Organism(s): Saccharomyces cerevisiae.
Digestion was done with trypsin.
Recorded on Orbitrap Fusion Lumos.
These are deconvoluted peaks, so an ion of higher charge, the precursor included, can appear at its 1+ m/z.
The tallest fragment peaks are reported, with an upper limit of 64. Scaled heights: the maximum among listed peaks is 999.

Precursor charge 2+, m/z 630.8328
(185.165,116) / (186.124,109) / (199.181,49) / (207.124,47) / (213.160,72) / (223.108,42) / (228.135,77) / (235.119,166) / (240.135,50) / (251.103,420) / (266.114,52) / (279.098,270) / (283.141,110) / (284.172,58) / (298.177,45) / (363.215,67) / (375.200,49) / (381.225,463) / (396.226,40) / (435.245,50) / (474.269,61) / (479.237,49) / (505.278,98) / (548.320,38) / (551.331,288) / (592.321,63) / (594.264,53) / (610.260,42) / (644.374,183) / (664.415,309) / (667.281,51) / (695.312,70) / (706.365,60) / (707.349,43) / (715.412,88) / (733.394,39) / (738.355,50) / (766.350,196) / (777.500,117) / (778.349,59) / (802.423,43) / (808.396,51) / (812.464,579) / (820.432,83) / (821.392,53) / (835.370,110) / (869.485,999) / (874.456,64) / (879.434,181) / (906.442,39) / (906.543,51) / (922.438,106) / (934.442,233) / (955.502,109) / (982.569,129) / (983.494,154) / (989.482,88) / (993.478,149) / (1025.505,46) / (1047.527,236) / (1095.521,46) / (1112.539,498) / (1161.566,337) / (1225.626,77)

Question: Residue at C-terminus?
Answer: It is arginine (R).

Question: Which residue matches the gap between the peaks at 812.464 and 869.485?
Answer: The spacing comes out at 57.021. That corresponds to glycine (G), residue mass 57.021.

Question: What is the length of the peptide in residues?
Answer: Length: 12 residues.

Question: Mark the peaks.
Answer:
| m/z | ion |
|---|---|
| 251.103 | a2 |
| 279.098 | b2 |
| 283.141 | int(GPAG) |
| 375.200 | y3 |
| 435.245 | y9++ |
| 474.269 | y4 |
| 644.374 | y6 |
| 715.412 | y7 |
| 812.464 | y8 |
| 869.485 | y9 |
| 982.569 | y10 |

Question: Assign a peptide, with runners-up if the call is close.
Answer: DYIGPAGLVAER, confident

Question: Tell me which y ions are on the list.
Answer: y3, y4, y6, y7, y8, y9 and y10.

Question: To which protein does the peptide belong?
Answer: Large subunit GTPase 1 (LSG1, P53145), residues 416 to 427.

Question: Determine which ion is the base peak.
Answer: m/z 869.485 is assigned as y9, that is, the last 9 residues (GPAGLVAER), charge 1+.

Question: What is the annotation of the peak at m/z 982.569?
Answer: m/z 982.569 = y10; the last 10 residues (IGPAGLVAER), charge 1+.